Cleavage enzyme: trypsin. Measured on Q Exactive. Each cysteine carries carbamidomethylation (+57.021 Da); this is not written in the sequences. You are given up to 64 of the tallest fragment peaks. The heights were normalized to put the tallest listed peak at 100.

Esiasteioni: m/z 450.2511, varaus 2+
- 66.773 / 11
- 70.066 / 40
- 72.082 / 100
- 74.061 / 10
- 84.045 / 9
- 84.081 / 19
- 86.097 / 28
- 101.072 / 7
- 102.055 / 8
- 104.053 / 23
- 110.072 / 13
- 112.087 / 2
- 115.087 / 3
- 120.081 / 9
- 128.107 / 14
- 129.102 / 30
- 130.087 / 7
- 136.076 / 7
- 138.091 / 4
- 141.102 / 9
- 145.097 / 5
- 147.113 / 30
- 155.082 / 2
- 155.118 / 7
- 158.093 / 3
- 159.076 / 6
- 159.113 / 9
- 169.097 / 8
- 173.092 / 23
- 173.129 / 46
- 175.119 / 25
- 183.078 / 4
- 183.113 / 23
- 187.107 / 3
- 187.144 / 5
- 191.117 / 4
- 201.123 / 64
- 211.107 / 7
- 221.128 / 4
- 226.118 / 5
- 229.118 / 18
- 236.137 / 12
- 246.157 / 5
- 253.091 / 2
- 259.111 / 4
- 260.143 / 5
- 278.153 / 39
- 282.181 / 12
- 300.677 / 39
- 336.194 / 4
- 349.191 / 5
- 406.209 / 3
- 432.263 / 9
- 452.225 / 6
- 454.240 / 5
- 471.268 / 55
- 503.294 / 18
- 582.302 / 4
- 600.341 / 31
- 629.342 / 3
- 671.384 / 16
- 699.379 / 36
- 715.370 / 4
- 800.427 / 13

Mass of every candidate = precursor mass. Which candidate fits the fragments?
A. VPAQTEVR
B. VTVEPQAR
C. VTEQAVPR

Answer: B

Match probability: 98%
Annotation: Imm-P 70.066, Imm-V 72.082, Imm-T 74.061, Imm-E-H2O 84.045, Imm-Q 101.072, Imm-E 102.055, Imm-R-NH3 112.087, y1-NH3 158.093, a2 173.129, y1 175.119, b2-H2O 183.113, b2 201.123, int(VE-H2O) 211.107, int(PQ) 226.118, int(VE) 229.118, y4^2 236.137, y2 246.157, b3-H2O 282.181, y4-NH3 454.240, y4 471.268, y5-H2O 582.302, y6 699.379, y7 800.427